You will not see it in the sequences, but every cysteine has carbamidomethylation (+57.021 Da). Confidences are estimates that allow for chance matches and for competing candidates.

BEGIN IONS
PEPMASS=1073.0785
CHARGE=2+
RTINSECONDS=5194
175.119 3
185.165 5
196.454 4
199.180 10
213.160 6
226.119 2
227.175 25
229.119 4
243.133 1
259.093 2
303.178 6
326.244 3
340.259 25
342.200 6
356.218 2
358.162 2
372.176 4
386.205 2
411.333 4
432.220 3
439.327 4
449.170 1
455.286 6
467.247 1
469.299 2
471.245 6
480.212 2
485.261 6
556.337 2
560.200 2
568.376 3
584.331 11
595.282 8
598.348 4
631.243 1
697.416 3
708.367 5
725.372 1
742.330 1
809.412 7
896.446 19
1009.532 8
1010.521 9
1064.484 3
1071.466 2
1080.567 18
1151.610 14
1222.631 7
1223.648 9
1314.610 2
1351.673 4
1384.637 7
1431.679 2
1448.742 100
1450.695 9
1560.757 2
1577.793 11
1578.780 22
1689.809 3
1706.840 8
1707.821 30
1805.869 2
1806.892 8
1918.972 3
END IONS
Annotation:
- y1, 175.12
- y2, 303.18
- y3, 432.22
- y4, 595.28
- y5, 708.37
- y6, 809.41
- y7, 896.45
- y8, 1009.53
- y9, 1080.57
- y10, 1151.61
- y11, 1222.63
- y12, 1351.67
- y13, 1448.74
- y14, 1577.79
- y15, 1706.84
- y16, 1805.87
- y17, 1918.97
- b2, 227.18
- b3, 340.26
- b4, 439.33
- b5, 568.38
- b6, 697.42
- y14-NH3, 1560.76
- y15-NH3, 1689.81
- a2, 199.18
- a4, 411.33
- internal LV-CO, 185.17
- internal LV, 213.16
- internal VE, 229.12
- internal EE, 259.09
- internal ILV, 326.24
- internal LVE, 342.20
- internal VEE, 358.16
- internal ILVE, 455.29
- internal LVEE, 471.25
Best candidate: LILVEEPEAAALSTLYEQR
Assignment confidence: confident, 99%
Modified residues: none; Formula: C96H157N23O32; Theoretical neutral mass: 2144.1365 Da; Precursor mass error: +2.8 ppm; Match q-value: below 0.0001; Species: Sordaria macrospora; Residues the ladder does not order: none

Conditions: The sample was sourced from Sordaria macrospora. Experimental condition: strain: R19027 (wild type); genotype: wild type; genome: PRJNA391581; material: mycelium; time: 7 days; medium: BMM liquid medium; method: trypsin digestion, pH 8. Proteins were subjected to digestion with trypsin.